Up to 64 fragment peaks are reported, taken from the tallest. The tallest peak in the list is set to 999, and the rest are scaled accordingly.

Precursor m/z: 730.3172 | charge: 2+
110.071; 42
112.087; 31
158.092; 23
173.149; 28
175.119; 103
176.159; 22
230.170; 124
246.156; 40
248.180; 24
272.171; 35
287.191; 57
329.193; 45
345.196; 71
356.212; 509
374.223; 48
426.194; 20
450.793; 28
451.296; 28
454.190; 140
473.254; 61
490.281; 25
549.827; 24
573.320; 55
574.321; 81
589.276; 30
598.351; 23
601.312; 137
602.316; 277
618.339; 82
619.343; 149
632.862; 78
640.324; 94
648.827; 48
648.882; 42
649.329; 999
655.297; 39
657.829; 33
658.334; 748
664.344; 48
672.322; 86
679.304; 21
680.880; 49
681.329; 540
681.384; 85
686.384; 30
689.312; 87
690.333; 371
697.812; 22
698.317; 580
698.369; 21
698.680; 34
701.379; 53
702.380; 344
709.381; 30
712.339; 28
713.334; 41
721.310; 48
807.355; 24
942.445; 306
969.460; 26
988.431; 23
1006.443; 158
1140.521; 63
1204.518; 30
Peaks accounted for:
m/z 112.09: Imm-R-NH3
m/z 158.09: y1-NH3+
m/z 175.12: y1+
m/z 230.17: cleaved tag
m/z 246.16: y2+
m/z 287.19: b1+
m/z 329.19: y3-CH4SO+
m/z 356.21: b2-H3PO4+
m/z 426.19: a2+
m/z 454.19: b2+
m/z 589.28: y5-CH4SO+
m/z 679.30: b4+
m/z 681.33: prec-H3PO4++
m/z 698.32: prec-CH4SO++
m/z 709.38: b5-H3PO4+
m/z 721.31: prec-H2O++
m/z 807.36: b5+
m/z 942.45: y8-CH4SO+
m/z 969.46: b7-H3PO4+
m/z 988.43: y8-H2O+
m/z 1006.44: y8+
Hits:
1. (+229.16)-GS(+79.97)PQQMEM(+15.99)AR	medium, 75%
2. (+229.16)-GS(+79.97)PQQM(+15.99)EMAR	very low, 20%
Measured neutral mass: 1458.620 Da

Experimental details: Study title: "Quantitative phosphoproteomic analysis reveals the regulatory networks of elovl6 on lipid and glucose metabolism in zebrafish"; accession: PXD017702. This one is from Danio rerio. Sample conditions: material: liver; extract: IMAC phosphopeptide enrichment; tmt mix: wild type and elovl6 knockout livers. Digested with trypsin. MS instrument: Q Exactive Plus | fragmentation: HCD.